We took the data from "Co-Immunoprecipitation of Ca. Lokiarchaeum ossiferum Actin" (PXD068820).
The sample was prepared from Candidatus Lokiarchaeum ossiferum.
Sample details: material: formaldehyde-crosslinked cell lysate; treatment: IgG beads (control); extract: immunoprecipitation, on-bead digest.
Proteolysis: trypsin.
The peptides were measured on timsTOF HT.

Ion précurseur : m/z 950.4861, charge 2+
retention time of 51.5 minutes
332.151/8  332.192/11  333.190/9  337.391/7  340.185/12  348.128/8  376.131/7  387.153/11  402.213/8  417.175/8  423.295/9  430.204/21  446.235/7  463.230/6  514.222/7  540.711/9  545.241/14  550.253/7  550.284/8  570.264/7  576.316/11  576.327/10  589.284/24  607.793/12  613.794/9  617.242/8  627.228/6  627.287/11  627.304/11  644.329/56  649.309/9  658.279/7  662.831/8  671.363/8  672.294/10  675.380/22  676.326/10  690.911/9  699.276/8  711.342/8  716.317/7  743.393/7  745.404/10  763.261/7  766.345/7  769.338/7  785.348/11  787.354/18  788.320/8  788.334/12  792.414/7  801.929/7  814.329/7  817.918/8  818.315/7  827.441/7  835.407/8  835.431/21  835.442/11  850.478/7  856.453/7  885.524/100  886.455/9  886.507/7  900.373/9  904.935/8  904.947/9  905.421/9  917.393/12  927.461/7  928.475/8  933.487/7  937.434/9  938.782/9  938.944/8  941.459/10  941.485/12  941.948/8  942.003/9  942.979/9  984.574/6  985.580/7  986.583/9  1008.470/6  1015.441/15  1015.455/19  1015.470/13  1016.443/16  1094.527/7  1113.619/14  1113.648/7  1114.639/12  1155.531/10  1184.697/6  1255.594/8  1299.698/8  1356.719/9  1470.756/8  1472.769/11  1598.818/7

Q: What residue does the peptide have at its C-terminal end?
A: Lysine (K).

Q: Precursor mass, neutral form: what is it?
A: It comes to 1898.958 Da, via (m/z − 1.00728) × 2.

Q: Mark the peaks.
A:
mz,ion
332.192,y3
463.230,y4
576.316,y5
675.380,y6
885.524,y8
984.574,y9
1113.648,y10
1470.756,y14
1598.818,y16
835.431,y17(2+)
430.204,b5
545.241,b6
716.317,b8
787.354,b9
1015.455,b11
699.276,b8-NH3
769.338,b9-H2O
402.213,a5
941.485,parent-H2O(2+)
423.295,PLVL internal
985.580,y9 M+1

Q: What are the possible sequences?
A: VMAGADGNAEVPLVLMANK
Estimated confidence: 99%

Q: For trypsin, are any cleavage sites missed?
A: Missed sites: 0.

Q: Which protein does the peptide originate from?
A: Uncharacterized protein (NEF87_004594, A0ABY6HXQ7), residues 122 to 140.

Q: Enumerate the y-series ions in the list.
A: y3, y4, y5, y6, y8, y9, y10, y14, y16 and y17.